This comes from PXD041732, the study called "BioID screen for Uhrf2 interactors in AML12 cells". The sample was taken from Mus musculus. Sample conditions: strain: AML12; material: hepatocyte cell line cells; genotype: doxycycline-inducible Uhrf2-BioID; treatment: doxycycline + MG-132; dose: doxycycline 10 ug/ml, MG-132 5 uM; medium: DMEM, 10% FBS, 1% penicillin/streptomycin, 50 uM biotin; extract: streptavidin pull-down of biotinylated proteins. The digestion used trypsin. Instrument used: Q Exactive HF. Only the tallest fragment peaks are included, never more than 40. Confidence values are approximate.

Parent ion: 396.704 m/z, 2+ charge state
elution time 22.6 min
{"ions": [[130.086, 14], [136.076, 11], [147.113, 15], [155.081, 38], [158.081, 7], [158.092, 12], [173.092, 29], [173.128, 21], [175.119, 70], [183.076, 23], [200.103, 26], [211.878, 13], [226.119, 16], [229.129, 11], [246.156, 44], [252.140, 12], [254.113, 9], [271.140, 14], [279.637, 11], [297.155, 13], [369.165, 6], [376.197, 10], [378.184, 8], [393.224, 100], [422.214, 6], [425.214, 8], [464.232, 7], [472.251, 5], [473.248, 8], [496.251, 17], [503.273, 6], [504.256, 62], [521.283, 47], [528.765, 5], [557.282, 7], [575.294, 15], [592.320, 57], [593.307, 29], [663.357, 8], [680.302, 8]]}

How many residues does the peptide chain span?
It has 7 residues.

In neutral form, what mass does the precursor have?
With 1.00728 as the proton mass, (m/z − 1.00728) × 2 = 791.393 Da.

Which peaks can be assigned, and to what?
175.119 is y1 +R, 246.156 is y2 +A, 393.224 is y3 +F, 521.283 is y4 +Q, 592.320 is y5 +A, 663.357 is y6 +A, 158.092 is y1-NH3, 229.129 is y2-NH3, 376.197 is y3-NH3, 503.273 is y4-H2O, 504.256 is y4-NH3, 575.294 is y5-NH3, 183.076 is b2-H2O, 254.113 is b3-H2O, 173.092 is a2, 200.103 is AQ internal, 271.140 is AAQ internal

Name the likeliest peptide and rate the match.
EAAQFAR
Estimated confidence: 99%
Next best: none in contention

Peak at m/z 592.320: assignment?
At m/z 592.320: y5, corresponding to the last 5 residues (AQFAR), charge 1+.